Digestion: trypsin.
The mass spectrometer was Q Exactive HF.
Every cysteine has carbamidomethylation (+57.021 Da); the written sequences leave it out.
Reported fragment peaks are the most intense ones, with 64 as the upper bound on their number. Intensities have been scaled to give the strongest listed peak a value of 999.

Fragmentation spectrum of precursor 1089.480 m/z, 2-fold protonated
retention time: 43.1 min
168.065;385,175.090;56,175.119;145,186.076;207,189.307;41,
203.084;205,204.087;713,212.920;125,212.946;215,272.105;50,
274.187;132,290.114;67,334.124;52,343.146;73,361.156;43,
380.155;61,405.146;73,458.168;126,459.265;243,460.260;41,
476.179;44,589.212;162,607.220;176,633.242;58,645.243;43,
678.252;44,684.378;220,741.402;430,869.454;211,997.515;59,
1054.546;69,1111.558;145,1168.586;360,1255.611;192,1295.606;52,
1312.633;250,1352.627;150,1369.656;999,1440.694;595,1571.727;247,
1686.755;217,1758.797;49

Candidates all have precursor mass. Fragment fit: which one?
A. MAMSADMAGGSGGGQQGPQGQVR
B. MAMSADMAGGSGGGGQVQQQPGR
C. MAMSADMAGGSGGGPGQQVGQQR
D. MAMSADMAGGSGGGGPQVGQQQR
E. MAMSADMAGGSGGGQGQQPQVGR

Final answer: A, MAMSADMAGGSGGGQQGPQGQVR. Matched b and y ion counts: 19 for A, 14 for B, 14 for C, 14 for D and 17 for E.

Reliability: 99%
Peak assignments: 1369.656 -> y15, 1440.694 -> y16, 741.402 -> y7, 1168.586 -> y12, 1312.633 -> y14, 1571.727 -> y17, 459.265 -> y4, 684.378 -> y6, 1686.755 -> y18, 869.454 -> y8, 203.084 -> b2, 1255.611 -> y13, 607.220 -> b6, 589.212 -> b6-H2O, 1352.627 -> y15-NH3, 175.119 -> y1, 1111.558 -> y11, 274.187 -> y2, 405.146 -> internal-MSAD, 1054.546 -> y10, 290.114 -> internal-AMS, 997.515 -> y9, 175.090 -> a2, 1295.606 -> y14-NH3, 334.124 -> b3, 272.105 -> internal-AMS-H2O, 361.156 -> internal-AMSA